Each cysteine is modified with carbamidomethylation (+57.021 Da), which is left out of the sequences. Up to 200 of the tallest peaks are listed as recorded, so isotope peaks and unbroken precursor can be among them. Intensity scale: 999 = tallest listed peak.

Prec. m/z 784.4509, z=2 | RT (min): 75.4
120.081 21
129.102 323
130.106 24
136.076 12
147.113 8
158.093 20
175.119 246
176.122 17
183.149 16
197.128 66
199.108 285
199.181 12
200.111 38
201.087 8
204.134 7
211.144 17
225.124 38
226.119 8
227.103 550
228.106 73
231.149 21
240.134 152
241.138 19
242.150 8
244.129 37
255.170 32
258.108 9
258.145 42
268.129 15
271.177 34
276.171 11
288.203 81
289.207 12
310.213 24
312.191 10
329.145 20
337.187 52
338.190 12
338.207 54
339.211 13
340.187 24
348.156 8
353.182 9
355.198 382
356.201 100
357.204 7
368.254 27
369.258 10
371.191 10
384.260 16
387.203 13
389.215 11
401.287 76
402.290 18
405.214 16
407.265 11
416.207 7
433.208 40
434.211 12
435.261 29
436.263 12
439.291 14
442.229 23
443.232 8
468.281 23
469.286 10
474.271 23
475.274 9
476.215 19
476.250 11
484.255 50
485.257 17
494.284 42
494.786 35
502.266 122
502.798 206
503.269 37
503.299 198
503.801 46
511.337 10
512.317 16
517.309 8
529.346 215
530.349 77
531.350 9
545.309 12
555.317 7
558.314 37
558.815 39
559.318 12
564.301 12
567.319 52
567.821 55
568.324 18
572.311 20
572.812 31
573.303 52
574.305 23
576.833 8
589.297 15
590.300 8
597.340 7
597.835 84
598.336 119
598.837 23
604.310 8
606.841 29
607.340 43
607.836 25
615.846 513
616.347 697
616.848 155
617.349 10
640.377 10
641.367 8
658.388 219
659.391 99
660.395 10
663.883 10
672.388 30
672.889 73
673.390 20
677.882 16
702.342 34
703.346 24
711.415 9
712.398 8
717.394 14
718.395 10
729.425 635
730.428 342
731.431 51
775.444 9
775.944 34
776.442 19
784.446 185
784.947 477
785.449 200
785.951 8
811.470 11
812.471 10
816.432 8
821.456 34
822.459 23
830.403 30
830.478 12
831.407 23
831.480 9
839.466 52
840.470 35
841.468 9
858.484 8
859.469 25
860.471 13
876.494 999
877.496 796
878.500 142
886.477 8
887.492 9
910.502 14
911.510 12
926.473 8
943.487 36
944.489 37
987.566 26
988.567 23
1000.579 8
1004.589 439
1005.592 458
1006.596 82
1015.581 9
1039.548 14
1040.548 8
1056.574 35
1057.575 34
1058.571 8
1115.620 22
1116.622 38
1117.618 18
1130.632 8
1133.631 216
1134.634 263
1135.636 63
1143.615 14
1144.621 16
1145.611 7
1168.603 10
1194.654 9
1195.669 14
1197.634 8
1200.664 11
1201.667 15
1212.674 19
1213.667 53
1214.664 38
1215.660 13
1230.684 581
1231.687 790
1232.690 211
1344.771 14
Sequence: (pyro)-QLLPEKFAEQLIR
Conf.: near certain
Modified residues: cyclisation to pyroglutamate on the N-terminus | Calculated monoisotopic mass: 1566.8770 Da | Intensity explained: 84% | Protein match: Deoxynucleoside triphosphate triphosphohydrolase SAMHD1 (SAMHD1, Q9Y3Z3) | Species: Homo sapiens | Neutral mass: 1566.887 Da | Stretches of unproven order: Q1-L2
Matched peaks: y(1)+ +R 175.119, y(2)+ +I 288.203, y(3)+ +L 401.287, y(4)+ +Q 529.346, y(5)+ +E 658.388, y(6)+ +A 729.425, y(7)+ +F 876.494, y(8)+ +K 1004.589, y(8)++ 502.798, y(9)+ +E 1133.631, y(9)++ 567.319, y(10)+ +P 1230.684, y(10)++ 615.846, y(11)++ +L 672.388, b(2)+ +(pyro)-QL 225.124, b(3)+ +L 338.207, b(4)+ +P 435.261, b(5)+ +E 564.301, b(7)+ +KF 839.466, b(8)+ +A 910.502, b(9)+ +E 1039.548, y(1)-NH3+ 158.093, y(2)-NH3+ 271.177, y(3)-NH3+ 384.260, y(4)-H2O+ 511.337, y(4)-NH3+ 512.317, y(5)-H2O+ 640.377, y(5)-NH3+ 641.367, y(6)-H2O+ 711.415, y(6)-NH3+ 712.398, y(7)-H2O+ 858.484, y(7)-NH3+ 859.469, y(8)-NH3+ 987.566, y(8)-NH3++ 494.284, y(9)-H2O+ 1115.620, y(9)-H2O++ 558.314, y(10)-H2O+ 1212.674, y(10)-NH3+ 1213.667, y(10)-H2O++ 606.841, b(7)-H2O+ 821.456, a(2)+ 197.128, a(3)+ 310.213, a(4)+ 407.265, a(7)+ 811.470, parent-H2O++ 775.444, parent++ 784.446, int. LP-CO 183.149, int. PE-CO 199.108, int. AE 201.087, int. LP 211.144, int. PE 227.103, int. EK-H2O 240.134, int. QL 242.150, int. EQ 258.108, int. EK 258.145, int. KF 276.171, int. AEQ 329.145, int. PEK-H2O 337.187, int. LPE 340.187, int. FAE 348.156, int. EQL-H2O 353.182, int. PEK 355.198, int. EQL 371.191, int. EKF-H2O 387.203, int. EKF 405.214, int. AEQL 442.229, int. LPEK 468.281, int. FAEQ 476.215, int. EKFA 476.250, int. PEKF 502.266, int. PEKFA 573.303, int. PEKFAE 702.342, F immonium 120.081, y(1)+ iso1 176.122, int. PE-CO iso1 200.111, int. PE iso1 228.106, int. EK-H2O iso1 241.138, y(2)+ iso1 289.207, int. PEK-H2O iso1 338.190, b(3)+ iso1 339.211, int. PEK iso1 356.201, int. PEK iso2 357.204, y(3)+ iso1 402.290, b(4)+ iso1 436.263, int. AEQL iso1 443.232, int. LPEK iso1 469.286, y(8)-NH3++ iso1 494.786, int. PEKF iso1 503.269, y(8)++ iso1 503.299, y(8)++ iso2 503.801, y(4)+ iso1 530.349, y(4)+ iso2 531.350, y(9)-H2O++ iso1 558.815, y(9)-H2O++ iso2 559.318, y(9)++ iso1 567.821, y(9)++ iso2 568.324, int. PEKFA iso1 574.305, y(10)-H2O++ iso1 607.340, y(10)++ iso1 616.347, y(10)++ iso2 616.848, y(10)++ iso3 617.349, y(5)+ iso1 659.391, y(5)+ iso2 660.395, int. PEKFAE iso1 703.346, y(6)+ iso1 730.428, y(6)+ iso2 731.431, a(7)+ iso1 812.471, b(7)-H2O+ iso1 822.459, b(7)+ iso1 840.470, b(7)+ iso2 841.468, y(7)-NH3+ iso1 860.471, y(7)+ iso1 877.496, y(7)+ iso2 878.500, b(8)+ iso1 911.510, y(8)-NH3+ iso1 988.567, y(8)+ iso1 1005.592, y(8)+ iso2 1006.596, b(9)+ iso1 1040.548, y(9)+ iso1 1134.634, y(9)+ iso2 1135.636, y(10)-NH3+ iso1 1214.664, y(10)-NH3+ iso2 1215.660, y(10)+ iso1 1231.687, y(10)+ iso2 1232.690

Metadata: Sample from Homo sapiens. Sample conditions: clinical group: histologically normal; time: adult; material: natural killer cells; extract: basic reversed-phase peptide fractionation; method: basic reversed-phase fractionation, LTQ Orbitrap Elite; fraction: 24. MS2 fragmentation method: HCD.